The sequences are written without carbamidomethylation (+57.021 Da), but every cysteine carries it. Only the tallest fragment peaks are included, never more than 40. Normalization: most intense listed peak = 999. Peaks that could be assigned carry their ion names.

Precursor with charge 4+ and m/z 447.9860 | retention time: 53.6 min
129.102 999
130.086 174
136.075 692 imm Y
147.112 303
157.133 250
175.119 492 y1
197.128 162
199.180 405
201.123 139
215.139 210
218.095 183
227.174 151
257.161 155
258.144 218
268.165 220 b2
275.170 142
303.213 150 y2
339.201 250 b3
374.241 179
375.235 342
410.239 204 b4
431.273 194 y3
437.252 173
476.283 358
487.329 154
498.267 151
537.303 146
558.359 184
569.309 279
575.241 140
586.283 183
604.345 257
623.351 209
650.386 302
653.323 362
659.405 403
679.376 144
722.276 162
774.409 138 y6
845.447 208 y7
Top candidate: [+26.0157]-LQAAYAGDKADDIQKR
Match probability: 90%
Monoisotopic mass: 1787.9166 Da
Intensity explained: 25%
Bonds covered: 8 of 15
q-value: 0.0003
Source protein: Spectrin beta chain, non-erythrocytic 1 (Sptbn1, Q62261)
Location: 1870-1885
Measured neutral mass: 1787.915 Da

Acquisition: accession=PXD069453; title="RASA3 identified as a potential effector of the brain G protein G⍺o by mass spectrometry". Sample organism: Mus musculus. Recorded for this sample: material: whole brain lysate immunoprecipitate; treatment: control IgG IP; extract: gel plug in-gel tryptic digest. The digest was prepared with trypsin. Spectra were acquired on Q Exactive Plus.